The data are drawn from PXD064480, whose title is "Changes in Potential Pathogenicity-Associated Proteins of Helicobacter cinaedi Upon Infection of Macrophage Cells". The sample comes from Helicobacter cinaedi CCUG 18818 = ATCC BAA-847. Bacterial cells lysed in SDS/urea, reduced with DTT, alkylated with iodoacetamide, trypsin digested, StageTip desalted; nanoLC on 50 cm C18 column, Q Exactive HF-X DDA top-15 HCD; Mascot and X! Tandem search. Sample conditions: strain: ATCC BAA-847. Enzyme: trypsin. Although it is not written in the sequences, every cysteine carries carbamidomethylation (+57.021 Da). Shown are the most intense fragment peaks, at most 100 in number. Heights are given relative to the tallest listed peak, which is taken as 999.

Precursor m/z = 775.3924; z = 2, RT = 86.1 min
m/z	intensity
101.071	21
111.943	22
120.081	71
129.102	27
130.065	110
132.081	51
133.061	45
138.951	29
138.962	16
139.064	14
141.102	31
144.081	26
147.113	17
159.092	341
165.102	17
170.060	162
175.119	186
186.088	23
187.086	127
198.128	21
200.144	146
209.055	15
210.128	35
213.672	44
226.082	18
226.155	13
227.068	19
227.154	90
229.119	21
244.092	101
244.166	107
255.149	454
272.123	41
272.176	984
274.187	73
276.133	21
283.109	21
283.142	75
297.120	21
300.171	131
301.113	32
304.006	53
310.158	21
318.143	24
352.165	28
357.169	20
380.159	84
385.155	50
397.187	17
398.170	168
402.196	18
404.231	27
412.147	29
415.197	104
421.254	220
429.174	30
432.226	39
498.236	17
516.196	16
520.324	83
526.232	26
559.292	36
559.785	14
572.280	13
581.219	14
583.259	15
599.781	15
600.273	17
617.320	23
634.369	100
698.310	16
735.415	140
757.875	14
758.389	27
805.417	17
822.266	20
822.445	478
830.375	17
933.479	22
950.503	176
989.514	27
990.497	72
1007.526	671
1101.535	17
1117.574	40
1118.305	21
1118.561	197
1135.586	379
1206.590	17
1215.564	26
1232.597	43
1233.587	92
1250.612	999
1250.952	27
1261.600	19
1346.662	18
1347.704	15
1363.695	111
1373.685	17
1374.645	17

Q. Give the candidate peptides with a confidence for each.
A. WIDQGQSTNVFVR (99%)

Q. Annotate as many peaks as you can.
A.
mz,ion
101.071,imm. Q
120.081,imm. F
159.092,imm. W
175.119,y1+
186.088,QG internal
229.119,ID internal
244.092,DQ internal
272.176,a2+
274.187,y2+
300.171,b2+
301.113,DQG internal
397.187,b3-H2O+
402.196,STNV internal
404.231,y3-NH3+
415.197,b3+
421.254,y3+
429.174,DQGQ internal
520.324,y4+
526.232,b4-NH3+
559.292,y10-H2O++
559.785,y10-NH3++
572.280,a5+
600.273,b5+
634.369,y5+
735.415,y6+
805.417,y7-NH3+
822.445,y7+
933.479,y8-NH3+
950.503,y8+
989.514,y9-H2O+
990.497,y9-NH3+
1007.526,y9+
1117.574,y10-H2O+
1118.561,y10-NH3+
1135.586,y10+
1232.597,y11-H2O+
1233.587,y11-NH3+
1250.612,y11+
1346.662,y12-NH3+
1363.695,y12+

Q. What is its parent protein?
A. Ribonucleoside-diphosphate reductase (HCBAA847_1083, A0AAI8MMM3), residues 730 to 742 (not unique: other genes encoding it, 1).

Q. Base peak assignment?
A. The m/z 1250.612 peak is y11+, meaning the last 11 residues (DQGQSTNVFVR), charge 1+.

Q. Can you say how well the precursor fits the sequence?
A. Theoretical m/z 775.3915; mass error +1.1 ppm.